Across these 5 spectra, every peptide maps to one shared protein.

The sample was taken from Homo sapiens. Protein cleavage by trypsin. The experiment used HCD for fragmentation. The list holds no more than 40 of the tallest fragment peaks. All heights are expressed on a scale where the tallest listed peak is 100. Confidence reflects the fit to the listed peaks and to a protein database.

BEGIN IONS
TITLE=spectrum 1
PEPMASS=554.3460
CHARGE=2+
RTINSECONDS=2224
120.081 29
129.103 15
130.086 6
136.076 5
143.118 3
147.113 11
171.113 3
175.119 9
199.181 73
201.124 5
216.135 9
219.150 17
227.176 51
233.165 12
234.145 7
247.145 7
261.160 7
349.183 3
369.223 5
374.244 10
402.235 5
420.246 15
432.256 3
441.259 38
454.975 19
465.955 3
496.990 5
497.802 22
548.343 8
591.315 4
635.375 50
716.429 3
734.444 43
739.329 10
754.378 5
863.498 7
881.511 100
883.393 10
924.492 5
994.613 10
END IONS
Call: ILFVSKSVSK
Match probability: 0.99
What each peak is: 120.08 is imm. F, 129.10 is y1-H2O, 130.09 is y1-NH3, 147.11 is y1, 199.18 is a2, 216.14 is y2-H2O, 219.15 is int. FV-CO, 227.18 is b2, 233.17 is int. LF-CO, 234.15 is y2, 247.15 is int. FV, 261.16 is int. LF, 374.24 is b3, 402.24 is y4-H2O, 420.25 is y4, 432.26 is y8-H2O²⁺, 441.26 is y8²⁺, 497.80 is y9²⁺, 548.34 is y5, 635.38 is y6, 716.43 is y7-H2O, 734.44 is y7, 863.50 is y8-H2O, 881.51 is y8

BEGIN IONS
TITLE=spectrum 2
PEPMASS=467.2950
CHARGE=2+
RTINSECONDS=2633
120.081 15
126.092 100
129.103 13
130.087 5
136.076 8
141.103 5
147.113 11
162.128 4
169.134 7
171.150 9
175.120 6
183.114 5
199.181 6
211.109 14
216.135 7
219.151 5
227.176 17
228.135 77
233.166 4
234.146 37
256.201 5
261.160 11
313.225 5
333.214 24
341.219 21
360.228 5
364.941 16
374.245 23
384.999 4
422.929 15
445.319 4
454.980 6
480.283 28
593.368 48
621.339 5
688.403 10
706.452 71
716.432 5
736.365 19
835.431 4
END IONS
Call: [Acetyl]-GKILFVSK
Match probability: 0.98
What each peak is: 120.08 is imm. F, 129.10 is y1-H2O, 130.09 is y1-NH3, 147.11 is y1, 199.18 is int. IL-CO, 211.11 is b2-NH3, 216.14 is y2-H2O, 227.18 is int. IL, 228.14 is b2, 233.17 is int. LF-CO, 234.15 is y2, 261.16 is int. LF, 313.23 is a3, 333.21 is y3, 341.22 is b3, 360.23 is int. LFV, 374.25 is int. ILF, 480.28 is y4, 593.37 is y5, 706.45 is y6

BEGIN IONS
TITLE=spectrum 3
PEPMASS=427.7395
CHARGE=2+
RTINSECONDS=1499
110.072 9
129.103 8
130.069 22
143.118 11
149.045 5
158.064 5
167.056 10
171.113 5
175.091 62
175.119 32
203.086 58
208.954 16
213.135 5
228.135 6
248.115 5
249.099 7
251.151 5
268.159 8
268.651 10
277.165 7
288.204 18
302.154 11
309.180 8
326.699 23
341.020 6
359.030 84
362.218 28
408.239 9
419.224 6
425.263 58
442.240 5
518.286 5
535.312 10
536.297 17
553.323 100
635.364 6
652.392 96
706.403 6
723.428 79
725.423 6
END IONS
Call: MAVQHLR
Match probability: 0.99
What each peak is: 110.07 is imm. H, 143.12 is int. AV-CO, 171.11 is int. AV, 175.09 is a2, 175.12 is y1, 203.09 is b2, 228.14 is int. VQ, 251.15 is int. HL, 268.65 is y4-NH3²⁺, 277.17 is y4²⁺, 288.20 is y2, 302.15 is b3, 326.70 is y5²⁺, 362.22 is y6²⁺, 408.24 is y3-NH3, 419.22 is parent-NH3²⁺, 425.26 is y3, 535.31 is y4-H2O, 536.30 is y4-NH3, 553.32 is y4, 635.36 is y5-NH3, 652.39 is y5, 706.40 is y6-NH3, 723.43 is y6

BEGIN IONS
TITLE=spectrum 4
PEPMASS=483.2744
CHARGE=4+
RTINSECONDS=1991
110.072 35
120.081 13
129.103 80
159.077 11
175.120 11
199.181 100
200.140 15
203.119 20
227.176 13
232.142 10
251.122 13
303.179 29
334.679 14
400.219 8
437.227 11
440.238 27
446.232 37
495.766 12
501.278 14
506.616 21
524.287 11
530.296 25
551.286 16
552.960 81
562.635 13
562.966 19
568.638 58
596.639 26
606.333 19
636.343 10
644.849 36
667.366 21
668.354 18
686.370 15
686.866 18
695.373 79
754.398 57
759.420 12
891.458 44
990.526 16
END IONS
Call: LIDAKTGLQVHSNLHAGR
Match probability: 0.99
What each peak is: 110.07 is imm. H, 159.08 is int. TG, 175.12 is y1, 199.18 is a2, 200.14 is int. AK, 227.18 is b2, 232.14 is y2, 303.18 is y3, 400.22 is int. TGLQ, 437.23 is y8-H2O²⁺, 440.24 is y4, 446.23 is y8²⁺, 495.77 is y9²⁺, 506.62 is y14³⁺, 530.30 is y15³⁺, 551.29 is y10-NH3²⁺, 568.64 is y16³⁺, 606.33 is y17³⁺, 644.85 is y12²⁺, 667.37 is y6, 686.37 is y13-H2O²⁺, 686.87 is y13-NH3²⁺, 695.37 is y13²⁺, 754.40 is y7, 759.42 is y14²⁺, 891.46 is y8, 990.53 is y9

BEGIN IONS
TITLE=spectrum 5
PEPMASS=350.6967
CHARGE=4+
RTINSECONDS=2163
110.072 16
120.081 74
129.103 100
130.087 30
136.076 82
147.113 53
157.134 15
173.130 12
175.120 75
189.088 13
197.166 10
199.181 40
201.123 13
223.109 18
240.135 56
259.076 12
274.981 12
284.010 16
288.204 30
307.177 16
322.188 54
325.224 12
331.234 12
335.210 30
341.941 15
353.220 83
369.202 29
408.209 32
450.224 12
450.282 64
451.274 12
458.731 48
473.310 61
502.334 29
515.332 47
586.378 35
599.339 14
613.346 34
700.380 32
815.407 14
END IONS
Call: EKILTDSYKFR
Match probability: 0.99
What each peak is: 120.08 is imm. F, 136.08 is imm. Y, 175.12 is y1, 240.14 is b2-H2O, 307.18 is y4²⁺, 322.19 is y2, 353.22 is b3-H2O, 408.21 is y6²⁺, 450.22 is y7-NH3²⁺, 450.28 is y3, 458.73 is y7²⁺, 613.35 is y4, 700.38 is b6, 815.41 is y6

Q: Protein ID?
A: Basic helix-loop-helix ARNT-like protein 2 (BMAL2, Q8WYA1).

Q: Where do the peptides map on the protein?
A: MAVQHLR (152-158), GKILFVSK (202-209), ILFVSKSVSK (204-213), LIDAKTGLQVHSNLHAGR (254-271), EKILTDSYKFR (428-438).

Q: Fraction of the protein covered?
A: 8% (48 of 636 residues).